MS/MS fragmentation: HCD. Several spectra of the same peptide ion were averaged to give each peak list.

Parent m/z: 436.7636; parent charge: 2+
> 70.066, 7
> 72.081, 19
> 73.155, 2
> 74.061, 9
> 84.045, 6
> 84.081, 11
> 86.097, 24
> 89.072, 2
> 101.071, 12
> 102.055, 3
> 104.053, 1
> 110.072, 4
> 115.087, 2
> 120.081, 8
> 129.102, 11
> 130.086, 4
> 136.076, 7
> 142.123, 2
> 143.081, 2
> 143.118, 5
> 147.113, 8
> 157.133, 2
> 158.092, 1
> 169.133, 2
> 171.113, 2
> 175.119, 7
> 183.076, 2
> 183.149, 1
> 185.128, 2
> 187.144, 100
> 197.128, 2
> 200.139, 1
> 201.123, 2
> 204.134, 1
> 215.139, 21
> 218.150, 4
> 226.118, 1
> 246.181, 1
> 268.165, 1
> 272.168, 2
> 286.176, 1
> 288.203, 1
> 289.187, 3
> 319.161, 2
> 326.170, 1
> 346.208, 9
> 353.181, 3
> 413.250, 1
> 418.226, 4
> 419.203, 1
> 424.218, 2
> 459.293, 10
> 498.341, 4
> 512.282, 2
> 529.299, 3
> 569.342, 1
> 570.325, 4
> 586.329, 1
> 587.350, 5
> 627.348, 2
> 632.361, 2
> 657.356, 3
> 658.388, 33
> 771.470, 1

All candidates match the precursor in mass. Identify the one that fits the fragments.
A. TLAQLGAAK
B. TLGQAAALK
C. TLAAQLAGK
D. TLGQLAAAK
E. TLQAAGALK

Answer: A
Matched b and y ions by option: 10 for A, 5 for B, 7 for C, 7 for D and 5 for E.

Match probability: 99%
Fragment assignments: 147.113 = y1 +K, 218.150 = y2 +A, 289.187 = y3 +A, 346.208 = y4 +G, 459.293 = y5 +L, 587.350 = y6 +Q, 658.388 = y7 +A, 771.470 = y8 +L, 215.139 = b2 +TL, 286.176 = b3 +A, 129.102 = y1-H2O, 130.086 = y1-NH3, 200.139 = y2-H2O, 201.123 = y2-NH3, 570.325 = y6-NH3, 197.128 = b2-H2O, 268.165 = b3-H2O, 74.061 = a1, 187.144 = a2, 115.087 = internal AA-CO, 143.081 = internal AA, 143.118 = internal LG-CO, 157.133 = internal LA-CO, 171.113 = internal LG, 185.128 = internal LA, 84.045 = Imm-Q-NH3, 84.081 = Imm-K-NH3, 86.097 = Imm-L/I, 101.071 = Imm-Q